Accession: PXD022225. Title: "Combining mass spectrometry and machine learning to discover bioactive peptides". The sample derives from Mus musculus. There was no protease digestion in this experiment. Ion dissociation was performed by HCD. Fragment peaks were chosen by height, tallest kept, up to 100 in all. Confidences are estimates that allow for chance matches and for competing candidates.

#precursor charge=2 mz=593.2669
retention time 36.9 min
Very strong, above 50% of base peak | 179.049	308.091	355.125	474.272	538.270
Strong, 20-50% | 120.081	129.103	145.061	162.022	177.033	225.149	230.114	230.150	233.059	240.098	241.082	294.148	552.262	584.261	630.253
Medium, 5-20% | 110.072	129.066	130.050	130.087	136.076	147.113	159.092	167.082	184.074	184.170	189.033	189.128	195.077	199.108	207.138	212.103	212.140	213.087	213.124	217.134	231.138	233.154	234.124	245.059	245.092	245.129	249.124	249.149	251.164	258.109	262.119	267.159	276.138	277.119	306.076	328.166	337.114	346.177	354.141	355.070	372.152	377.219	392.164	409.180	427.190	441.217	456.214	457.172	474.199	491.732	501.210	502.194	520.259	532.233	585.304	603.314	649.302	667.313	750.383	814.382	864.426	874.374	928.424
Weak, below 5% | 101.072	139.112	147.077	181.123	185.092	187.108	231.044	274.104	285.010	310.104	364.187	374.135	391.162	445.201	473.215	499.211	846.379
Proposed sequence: QENFEPFM[Oxidation]K - firm, 99%
Modifications: oxidation on M8
Formula: C53H76N12O17S
Cleavages seen: 7 of 8
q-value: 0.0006
Source protein: Fatty acid-binding protein, liver (Fabp1, P12710)
Protein positions: 12-20
Protein's organism: Mus musculus
Measured neutral mass: 1184.519 Da
Fragment assignments:
101.072  a1
120.081  immonium F
129.103  y1-H2O
130.087  y1-NH3
147.113  y1
230.114  a2
230.150  y2-CH4SO
240.098  b2-H2O
241.082  b2-NH3
258.109  b2
276.138  y2-H2O
277.119  y2-NH3
294.148  y2
354.141  b3-H2O
355.125  b3-NH3
372.152  b3
377.219  y3-CH4SO
391.162  internal ENF
392.164  internal PFM[Oxidation]
441.217  y3
474.272  y4-CH4SO
501.210  b4-H2O
502.194  b4-NH3
520.259  y4-H2O
538.270  y4
584.261  prec-H2O(2+)
603.314  y5-CH4SO
630.253  b5-H2O
649.302  y5-H2O
667.313  y5
750.383  y6-CH4SO
814.382  y6
864.426  y7-CH4SO
874.374  b7-H2O
928.424  y7